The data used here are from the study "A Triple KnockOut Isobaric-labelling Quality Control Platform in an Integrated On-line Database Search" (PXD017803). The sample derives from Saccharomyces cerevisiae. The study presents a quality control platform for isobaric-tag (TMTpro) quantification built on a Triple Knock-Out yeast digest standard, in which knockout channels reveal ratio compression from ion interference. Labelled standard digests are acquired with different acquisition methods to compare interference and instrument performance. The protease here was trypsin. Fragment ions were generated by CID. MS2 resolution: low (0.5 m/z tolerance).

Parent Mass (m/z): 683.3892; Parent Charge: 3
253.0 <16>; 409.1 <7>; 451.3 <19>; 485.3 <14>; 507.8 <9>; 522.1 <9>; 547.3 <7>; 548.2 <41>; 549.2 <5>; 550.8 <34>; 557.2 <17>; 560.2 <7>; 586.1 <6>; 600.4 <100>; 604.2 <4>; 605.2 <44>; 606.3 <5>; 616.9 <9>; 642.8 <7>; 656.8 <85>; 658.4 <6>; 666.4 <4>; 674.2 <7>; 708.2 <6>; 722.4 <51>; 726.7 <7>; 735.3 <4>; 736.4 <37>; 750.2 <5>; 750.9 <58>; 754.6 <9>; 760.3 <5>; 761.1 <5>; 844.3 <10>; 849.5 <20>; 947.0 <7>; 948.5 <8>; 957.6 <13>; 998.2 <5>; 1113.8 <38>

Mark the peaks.
y1 451.3, b6^2 485.3, b2 547.3, y2 548.2, y2+i 549.2, b7^2 550.8, b8^2 600.4, y3 605.2, y3+i 606.3, b9^2 656.8, y9^2 666.4, b10^2 722.4, y4 736.4, b11^2 750.9, y5 849.5, y6 948.5

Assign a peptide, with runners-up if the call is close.
(itraq8)-IELGDHMVIMGPK(itraq8) - 0.99

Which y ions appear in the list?
y1, y2, y3, y4, y5, y6 and y9.

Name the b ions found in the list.
b2, b6, b7, b8, b9, b10 and b11.